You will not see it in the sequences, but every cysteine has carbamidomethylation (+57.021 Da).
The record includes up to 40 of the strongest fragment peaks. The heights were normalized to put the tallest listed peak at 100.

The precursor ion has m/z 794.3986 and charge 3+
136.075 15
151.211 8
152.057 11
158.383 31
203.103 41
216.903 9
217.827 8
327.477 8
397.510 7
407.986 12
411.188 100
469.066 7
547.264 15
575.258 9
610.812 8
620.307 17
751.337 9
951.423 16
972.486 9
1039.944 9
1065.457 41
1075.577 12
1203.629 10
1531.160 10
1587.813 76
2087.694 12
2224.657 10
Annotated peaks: {"y6": 620.307, "y11": 1075.577, "y12 +Q": 1203.629, "b6": 751.337, "b8 +AE": 951.423, "b9 +N": 1065.457, "imm Y": 136.075}
Candidate peptides: {"SRNETYAENLQSAAIIGEMVGK": "90%"}
Monoisotopic mass: 2380.1693 Da; Error: +2.0 ppm; From protein: Fe(3+) dicitrate-binding periplasmic protein FecB (fecB, P15028); Location: 128-149

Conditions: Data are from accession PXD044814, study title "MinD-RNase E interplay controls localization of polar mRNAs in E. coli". This sample is of Escherichia coli origin. The sample: strain: chi1488 (minicell-producing); material: minicells (cell poles); extract: anti-GFP pull-down of MS2-GFP-bound RNA, on-bead tryptic digest. The sample was digested using trypsin. The mass spectrometer used for acquisition was Q Exactive Plus. Processing: isotope clusters collapsed and converted to charge 1; other peaks left as measured.